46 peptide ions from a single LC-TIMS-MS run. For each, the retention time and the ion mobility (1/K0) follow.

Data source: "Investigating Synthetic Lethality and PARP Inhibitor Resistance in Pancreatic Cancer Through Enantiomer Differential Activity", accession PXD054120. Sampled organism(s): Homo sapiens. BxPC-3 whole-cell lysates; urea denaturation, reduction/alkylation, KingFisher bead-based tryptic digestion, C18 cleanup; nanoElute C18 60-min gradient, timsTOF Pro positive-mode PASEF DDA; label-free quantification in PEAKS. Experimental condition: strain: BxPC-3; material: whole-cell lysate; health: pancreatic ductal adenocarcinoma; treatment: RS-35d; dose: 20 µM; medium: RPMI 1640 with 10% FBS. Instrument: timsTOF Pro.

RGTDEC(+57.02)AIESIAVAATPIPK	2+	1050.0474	39.0	1.202
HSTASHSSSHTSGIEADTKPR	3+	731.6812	7.4	0.999
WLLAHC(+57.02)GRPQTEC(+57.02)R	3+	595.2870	20.4	0.819
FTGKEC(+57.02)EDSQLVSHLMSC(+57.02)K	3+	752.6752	31.1	0.999
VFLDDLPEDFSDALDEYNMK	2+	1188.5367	58.0	1.273
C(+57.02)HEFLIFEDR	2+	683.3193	36.0	0.962
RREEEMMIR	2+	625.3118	14.6	0.928
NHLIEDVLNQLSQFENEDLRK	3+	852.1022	54.9	1.040
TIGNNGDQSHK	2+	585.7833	6.5	0.884
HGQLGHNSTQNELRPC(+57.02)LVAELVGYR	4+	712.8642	36.5	0.938
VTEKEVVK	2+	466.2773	7.8	0.826
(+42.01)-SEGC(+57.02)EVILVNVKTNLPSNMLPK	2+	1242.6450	52.1	1.357
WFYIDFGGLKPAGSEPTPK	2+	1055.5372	46.4	1.206
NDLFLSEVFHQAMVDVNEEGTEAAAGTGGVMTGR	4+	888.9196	58.6	1.056
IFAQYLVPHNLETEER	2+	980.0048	37.9	1.190
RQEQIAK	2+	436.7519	6.2	0.791
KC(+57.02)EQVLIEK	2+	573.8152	15.8	0.915
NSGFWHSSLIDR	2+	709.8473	31.8	0.989
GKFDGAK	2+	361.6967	7.0	0.718
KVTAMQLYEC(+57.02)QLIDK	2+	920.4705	34.6	1.130
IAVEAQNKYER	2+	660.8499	16.2	0.973
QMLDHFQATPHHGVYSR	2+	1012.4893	21.4	1.149
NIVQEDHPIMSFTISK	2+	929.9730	36.6	1.135
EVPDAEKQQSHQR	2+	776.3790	7.4	1.019
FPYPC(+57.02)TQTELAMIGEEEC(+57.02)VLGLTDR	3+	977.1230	57.8	1.166
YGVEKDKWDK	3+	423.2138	15.2	0.748
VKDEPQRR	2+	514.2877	5.1	0.839
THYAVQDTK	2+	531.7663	7.7	0.855
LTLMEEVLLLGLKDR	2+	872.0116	55.4	1.198
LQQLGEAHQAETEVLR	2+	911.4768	27.2	1.159
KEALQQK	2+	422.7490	6.3	0.774
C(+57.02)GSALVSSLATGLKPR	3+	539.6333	34.1	0.910
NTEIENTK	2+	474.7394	8.5	0.802
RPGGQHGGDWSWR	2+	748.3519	17.8	0.973
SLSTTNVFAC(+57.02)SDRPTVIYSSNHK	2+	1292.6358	31.1	1.291
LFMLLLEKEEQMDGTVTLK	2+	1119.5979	49.1	1.327
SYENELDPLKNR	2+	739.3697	27.4	1.036
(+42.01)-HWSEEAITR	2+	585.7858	18.8	0.923
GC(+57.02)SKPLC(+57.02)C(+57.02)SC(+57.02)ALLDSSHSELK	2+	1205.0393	27.2	1.230
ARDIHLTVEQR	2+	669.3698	16.8	0.965
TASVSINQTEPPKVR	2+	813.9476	22.1	1.095
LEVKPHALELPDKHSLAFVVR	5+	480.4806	34.7	0.860
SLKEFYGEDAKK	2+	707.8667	17.1	1.002
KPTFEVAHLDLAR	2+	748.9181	29.5	1.027
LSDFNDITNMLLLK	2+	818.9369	55.3	1.080
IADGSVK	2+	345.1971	8.6	0.706